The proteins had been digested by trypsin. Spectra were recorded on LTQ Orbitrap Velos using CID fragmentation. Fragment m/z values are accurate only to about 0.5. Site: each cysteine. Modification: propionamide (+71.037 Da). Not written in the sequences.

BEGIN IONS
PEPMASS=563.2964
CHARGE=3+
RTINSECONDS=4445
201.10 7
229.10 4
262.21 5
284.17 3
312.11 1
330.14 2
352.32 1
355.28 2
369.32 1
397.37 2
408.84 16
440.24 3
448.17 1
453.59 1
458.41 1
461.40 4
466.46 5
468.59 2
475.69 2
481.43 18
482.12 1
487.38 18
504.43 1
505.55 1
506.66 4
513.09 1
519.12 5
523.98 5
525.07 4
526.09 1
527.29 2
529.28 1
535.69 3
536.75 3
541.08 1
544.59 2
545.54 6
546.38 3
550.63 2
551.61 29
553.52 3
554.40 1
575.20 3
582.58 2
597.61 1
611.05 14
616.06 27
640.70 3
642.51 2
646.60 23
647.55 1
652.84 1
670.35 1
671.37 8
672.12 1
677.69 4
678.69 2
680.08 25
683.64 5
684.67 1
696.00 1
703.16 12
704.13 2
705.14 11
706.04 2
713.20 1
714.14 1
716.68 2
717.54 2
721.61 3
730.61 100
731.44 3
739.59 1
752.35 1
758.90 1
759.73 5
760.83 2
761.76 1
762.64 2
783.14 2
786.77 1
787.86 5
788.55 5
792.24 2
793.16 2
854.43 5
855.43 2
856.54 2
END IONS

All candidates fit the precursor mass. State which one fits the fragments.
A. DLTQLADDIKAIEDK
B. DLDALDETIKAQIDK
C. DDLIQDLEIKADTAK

A fits best. Matched b and y ions by option: 17 for A, 6 for B and 3 for C.

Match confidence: confident, 99%
Fragment assignments: 201.10 (a2), 229.10 (b2), 262.21 (y2), 330.14 (b3), 408.84 (y7 2+), 440.24 (b4-H2O), 466.46 (y8 2+), 481.43 (y13-H2O 3+), 487.38 (y13 3+ or y4-NH3), 523.98 (y9 2+), 575.20 (y5), 616.06 (y11 2+), 680.08 (y12 2+), 703.16 (y6), 704.13 (y6 M+1), 705.14 (b13-H2O 2+), 730.61 (y13 2+), 854.43 (b8-H2O), 855.43 (b8-H2O M+1)